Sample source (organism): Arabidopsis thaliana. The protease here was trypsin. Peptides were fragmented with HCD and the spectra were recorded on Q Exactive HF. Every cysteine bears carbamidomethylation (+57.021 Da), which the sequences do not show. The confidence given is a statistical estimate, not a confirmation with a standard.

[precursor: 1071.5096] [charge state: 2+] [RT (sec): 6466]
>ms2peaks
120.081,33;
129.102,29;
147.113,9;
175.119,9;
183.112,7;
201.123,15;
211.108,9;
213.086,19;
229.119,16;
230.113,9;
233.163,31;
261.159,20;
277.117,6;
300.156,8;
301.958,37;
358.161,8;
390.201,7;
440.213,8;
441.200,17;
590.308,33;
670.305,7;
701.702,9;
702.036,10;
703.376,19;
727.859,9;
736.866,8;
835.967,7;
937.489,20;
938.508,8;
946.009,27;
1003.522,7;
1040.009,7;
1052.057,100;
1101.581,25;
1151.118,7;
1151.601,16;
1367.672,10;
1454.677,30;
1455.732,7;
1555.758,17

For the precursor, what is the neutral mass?
It is 2141.005 Da, since (m/z − 1.00728) × 2 gives that value.

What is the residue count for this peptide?
A total of 19 residues.

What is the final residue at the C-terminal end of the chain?
Lysine, i.e. K.

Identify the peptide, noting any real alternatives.
EVETQTSSEVN[Deamidated]SFISNLEK
Match probability: 95%

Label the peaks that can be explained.
imm(F) 120.081, y1-H2O 129.102, y1 147.113, a2 201.123, b2-H2O 211.108, b2 229.119, b3 358.161, b4-H2O 441.200, y5 590.308, b6-H2O 670.305, y13++ 727.859, y8 937.489, y10 1151.601, y12 1367.672, y13 1454.677, y14 1555.758

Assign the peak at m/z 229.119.
Ion: b2. m/z: 229.119. Corresponds to the first 2 residues (EV), charge 1+.

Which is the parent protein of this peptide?
DUF1216 domain-containing protein (At3g28790, A0A654FGT3), residues 444 to 462; the same sequence is also encoded elsewhere (other genes: 3).

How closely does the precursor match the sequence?
Theoretical m/z = 1071.5079, thus error = +1.6 ppm.